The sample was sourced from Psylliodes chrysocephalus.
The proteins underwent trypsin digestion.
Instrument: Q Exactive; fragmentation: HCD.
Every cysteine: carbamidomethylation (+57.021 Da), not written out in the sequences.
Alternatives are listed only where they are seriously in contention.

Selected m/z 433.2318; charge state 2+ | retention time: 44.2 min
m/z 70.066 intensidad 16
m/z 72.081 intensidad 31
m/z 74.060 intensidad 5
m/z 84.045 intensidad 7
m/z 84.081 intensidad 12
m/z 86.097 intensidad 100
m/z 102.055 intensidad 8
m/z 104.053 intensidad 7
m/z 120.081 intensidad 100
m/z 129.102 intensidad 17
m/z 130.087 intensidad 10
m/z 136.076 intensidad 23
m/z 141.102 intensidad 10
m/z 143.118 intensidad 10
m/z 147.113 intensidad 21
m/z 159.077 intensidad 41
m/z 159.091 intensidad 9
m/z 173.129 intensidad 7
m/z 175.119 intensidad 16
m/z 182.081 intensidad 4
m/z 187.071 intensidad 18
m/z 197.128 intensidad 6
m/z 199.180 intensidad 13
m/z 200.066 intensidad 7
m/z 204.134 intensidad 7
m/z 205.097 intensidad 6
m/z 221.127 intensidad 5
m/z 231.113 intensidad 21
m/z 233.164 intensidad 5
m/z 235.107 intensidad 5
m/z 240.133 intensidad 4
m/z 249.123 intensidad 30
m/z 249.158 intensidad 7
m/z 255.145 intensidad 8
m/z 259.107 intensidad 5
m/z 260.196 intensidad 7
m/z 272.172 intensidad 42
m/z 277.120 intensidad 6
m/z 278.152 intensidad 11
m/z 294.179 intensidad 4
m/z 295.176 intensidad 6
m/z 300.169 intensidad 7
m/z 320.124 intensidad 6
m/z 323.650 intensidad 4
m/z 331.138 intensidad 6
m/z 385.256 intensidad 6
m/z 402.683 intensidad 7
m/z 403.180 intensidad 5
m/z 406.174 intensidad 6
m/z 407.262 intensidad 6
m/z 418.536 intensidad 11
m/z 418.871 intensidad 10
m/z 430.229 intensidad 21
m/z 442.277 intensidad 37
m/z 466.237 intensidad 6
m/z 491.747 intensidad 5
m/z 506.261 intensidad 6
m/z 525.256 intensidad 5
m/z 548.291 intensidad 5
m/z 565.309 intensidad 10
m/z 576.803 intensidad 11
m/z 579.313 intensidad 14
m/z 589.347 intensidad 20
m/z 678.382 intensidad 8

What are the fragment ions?
y1+ +R = 175.119 | y2+ +P = 272.172 | y3+ +I = 385.256 | y4+ +G = 442.277 | y5+ +F = 589.347 | y5++ = 295.176 | b2+ +EF = 277.120 | y2-NH3+ = 255.145 | b2-H2O+ = 259.107 | b3-H2O+ = 406.174 | a1+ = 102.055 | a2+ = 249.123 | int. FG = 205.097 | P immonium = 70.066 | E-H2O immonium = 84.045 | L/I immonium = 86.097 | F immonium = 120.081

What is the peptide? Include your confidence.
EFFGIPR
Match probability: 0.99

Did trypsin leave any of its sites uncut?
No missed cleavages.

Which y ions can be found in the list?
y1, y2, y3, y4 and y5.